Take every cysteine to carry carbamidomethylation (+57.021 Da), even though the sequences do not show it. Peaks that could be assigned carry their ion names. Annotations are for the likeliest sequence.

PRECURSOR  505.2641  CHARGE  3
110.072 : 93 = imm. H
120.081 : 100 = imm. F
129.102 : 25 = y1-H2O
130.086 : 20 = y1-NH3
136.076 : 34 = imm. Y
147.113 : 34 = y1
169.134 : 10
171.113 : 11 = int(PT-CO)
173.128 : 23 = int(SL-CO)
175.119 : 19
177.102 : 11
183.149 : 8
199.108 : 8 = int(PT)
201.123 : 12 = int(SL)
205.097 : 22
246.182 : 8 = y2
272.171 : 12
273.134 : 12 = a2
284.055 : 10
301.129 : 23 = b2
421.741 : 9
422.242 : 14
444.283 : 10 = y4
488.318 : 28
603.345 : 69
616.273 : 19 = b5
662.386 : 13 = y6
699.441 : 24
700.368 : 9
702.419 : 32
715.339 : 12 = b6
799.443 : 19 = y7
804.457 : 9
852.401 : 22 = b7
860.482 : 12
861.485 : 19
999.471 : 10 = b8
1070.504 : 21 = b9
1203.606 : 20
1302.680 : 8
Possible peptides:
#1 HYSLDVHFAPTVK, 0.99
Mass error: -1.3 ppm; Share of listed intensity explained: 60%; Source protein: Cell adhesion molecule 4 isoform X1 (cadm4, A0AC58HGB3); Location: 230-242; Species: Danio rerio; Observed mass: 1512.770 Da; Residues the ladder does not order: H1-Y2, S3-D5, P10-T11

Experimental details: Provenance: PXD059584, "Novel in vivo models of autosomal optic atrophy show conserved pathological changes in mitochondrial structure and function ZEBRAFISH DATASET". Organism: Danio rerio. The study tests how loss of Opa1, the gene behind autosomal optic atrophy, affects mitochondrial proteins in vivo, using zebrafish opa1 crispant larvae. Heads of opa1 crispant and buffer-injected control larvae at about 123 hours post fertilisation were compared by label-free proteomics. Sample conditions: material: larval heads. The proteins had been digested by trypsin. Mass spectrometer: Q Exactive. Fragment peaks have been charge-reduced to 1+ wherever their charge could be determined.